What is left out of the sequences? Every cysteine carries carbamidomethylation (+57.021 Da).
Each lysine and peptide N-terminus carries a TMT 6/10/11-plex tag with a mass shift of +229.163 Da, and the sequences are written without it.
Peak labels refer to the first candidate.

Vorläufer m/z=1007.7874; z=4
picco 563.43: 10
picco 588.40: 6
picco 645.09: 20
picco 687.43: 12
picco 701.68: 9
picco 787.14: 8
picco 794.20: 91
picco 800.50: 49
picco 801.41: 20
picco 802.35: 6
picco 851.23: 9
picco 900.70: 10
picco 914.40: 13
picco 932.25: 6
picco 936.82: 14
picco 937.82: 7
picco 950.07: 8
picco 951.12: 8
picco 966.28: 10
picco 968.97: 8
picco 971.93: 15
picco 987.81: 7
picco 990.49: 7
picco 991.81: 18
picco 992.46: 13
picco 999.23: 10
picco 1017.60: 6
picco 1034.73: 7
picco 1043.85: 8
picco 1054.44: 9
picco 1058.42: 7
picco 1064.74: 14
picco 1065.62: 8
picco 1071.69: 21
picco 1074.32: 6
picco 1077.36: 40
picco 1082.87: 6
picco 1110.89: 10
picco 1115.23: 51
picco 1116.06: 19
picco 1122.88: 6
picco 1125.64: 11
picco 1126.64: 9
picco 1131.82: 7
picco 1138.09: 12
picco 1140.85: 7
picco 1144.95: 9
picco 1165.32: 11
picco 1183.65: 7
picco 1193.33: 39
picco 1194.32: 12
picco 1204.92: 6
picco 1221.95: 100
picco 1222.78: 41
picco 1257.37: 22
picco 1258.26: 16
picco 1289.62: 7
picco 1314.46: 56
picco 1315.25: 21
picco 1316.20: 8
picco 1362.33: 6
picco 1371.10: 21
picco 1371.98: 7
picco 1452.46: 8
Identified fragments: 563.43 [b8++], 588.40 [b3], 645.09 [b9++], 687.43 [b4], 794.20 [b12++], 800.50 [b5], 801.41 [b5 13C], 900.70 [b15++], 914.40 [y22+++], 991.81 [b17-H2O++], 1064.74 [y15++], 1077.36 [y26+++], 1115.23 [y16++], 1125.64 [b8 or b19++], 1193.33 [y18++], 1221.95 [y19++], 1257.37 [y20++], 1314.46 [y21++], 1371.10 [y22++], 1452.46 [y23++]
Matches:
1. NIMVIPDLYLNAGGVTVSYFEWLKNLNHVSY (prob. 90%)
Chemical formula: C183[13C]8H289N41[15N]2O50S; Theoretical neutral mass: 4027.1323 Da; Matched intensity: 58%; Protein's organism: Rattus norvegicus; Cleavage: one end was not made by the enzyme

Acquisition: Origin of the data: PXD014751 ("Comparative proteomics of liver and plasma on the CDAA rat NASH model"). The analysed material came from Rattus norvegicus. The sample: strain: Han Wistar (RjHan:WI); time: 12 weeks on diet; diet: CDAA and CSAA animals mixed in one TMT plex. Digestion enzyme: trypsin. The mass spectrometer used was Orbitrap Fusion Lumos, with CID as the fragmentation method. MS2 resolution: low (0.5 m/z tolerance).